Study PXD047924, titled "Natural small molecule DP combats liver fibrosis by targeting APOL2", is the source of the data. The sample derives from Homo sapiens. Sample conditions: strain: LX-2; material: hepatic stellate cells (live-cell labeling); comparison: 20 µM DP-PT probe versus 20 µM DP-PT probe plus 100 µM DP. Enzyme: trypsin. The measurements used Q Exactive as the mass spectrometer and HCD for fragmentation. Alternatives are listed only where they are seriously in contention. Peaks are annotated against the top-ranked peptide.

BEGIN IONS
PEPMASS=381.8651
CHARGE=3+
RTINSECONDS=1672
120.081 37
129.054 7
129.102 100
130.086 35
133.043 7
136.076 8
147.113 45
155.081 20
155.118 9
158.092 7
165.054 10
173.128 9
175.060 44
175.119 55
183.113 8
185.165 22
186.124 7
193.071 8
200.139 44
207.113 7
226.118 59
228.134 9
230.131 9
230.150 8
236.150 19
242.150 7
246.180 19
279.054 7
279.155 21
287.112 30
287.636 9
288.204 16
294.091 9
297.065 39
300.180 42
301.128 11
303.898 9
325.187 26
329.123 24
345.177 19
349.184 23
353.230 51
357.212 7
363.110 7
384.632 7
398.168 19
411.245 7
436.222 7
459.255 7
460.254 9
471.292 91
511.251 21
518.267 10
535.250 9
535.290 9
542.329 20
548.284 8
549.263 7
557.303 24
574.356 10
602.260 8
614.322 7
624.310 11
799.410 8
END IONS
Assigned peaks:
- 147.113: y1+ +K
- 246.180: y2+ +V
- 471.292: y4+ +PQ
- 236.150: y4++
- 542.329: y5+ +A
- 799.410: y7+ +PC[Carbamidomethyl]
- 230.150: b2+ +TK
- 345.177: b3+ +D
- 602.260: b5+ +PC[Carbamidomethyl]
- 129.102: y1-H2O+
- 130.086: y1-NH3+
- 357.212: y3-NH3+
- 325.187: internal PQV
- 133.043: imm. C(cam)
Top candidate: TKDPC[Carbamidomethyl]APQVK [secure, 99%]
PTMs: carbamidomethylation on C5; Chemical formula: C48H82N14O16S; Theoretical neutral mass: 1142.5754 Da; Precursor mass error: -1.7 ppm; Bonds covered: 6 of 9; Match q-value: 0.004; Measured neutral mass: 1142.573 Da; Order taken from the database: T1-K2, P4-C5, P7-Q8